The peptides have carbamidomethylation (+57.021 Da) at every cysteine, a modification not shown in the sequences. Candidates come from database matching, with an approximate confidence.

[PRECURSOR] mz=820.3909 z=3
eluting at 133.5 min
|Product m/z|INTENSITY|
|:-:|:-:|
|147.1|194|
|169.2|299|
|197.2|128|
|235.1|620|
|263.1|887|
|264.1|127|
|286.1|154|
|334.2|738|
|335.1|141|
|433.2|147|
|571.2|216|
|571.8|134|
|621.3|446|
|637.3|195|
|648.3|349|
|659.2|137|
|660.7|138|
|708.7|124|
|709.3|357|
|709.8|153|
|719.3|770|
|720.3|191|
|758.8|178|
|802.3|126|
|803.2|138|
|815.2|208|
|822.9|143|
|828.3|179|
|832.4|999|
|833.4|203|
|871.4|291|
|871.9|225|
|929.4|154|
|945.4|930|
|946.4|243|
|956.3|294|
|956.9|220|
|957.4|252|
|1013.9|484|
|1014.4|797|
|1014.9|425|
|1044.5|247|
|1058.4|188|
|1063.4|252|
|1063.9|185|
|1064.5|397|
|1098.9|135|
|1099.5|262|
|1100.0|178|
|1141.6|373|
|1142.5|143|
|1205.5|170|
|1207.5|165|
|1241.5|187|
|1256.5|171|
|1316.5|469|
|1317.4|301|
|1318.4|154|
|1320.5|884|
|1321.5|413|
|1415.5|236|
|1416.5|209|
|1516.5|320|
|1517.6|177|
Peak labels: y5 = 637.3, y12 = 1316.5, y12++ = 659.2, y13 +V = 1415.5, y13++ = 708.7, y16++ +VNI = 871.4, y18++ +GL = 956.3, y19++ +D = 1014.4, y20++ +V = 1063.4, y21++ +A = 1099.5, b2 +DF = 263.1, b3 +A = 334.2, b4 +V = 433.2, b10 = 1044.5, b14++ = 709.3, y11-H2O = 1241.5, a2 = 235.1, y12 13C = 1317.4, y13 13C = 1416.5
Candidate: DFAVDGLVNIVGGCCGSTPDHIR - 90%
Molecular formula: C103H163N31O35S2
Monoisotopic mass: 2458.1369 Da
Precursor mass error: +5.7 ppm
Cleavages seen: 9 of 22
Species: Mus musculus
Measured neutral mass: 2458.151 Da

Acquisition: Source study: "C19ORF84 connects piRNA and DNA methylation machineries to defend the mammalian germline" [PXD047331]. In terms of species, the sample is from Mus musculus. Digestion: trypsin. Instrument: Orbitrap Fusion Lumos, HCD. Low-resolution MS/MS; allow 0.5 m/z on fragment masses.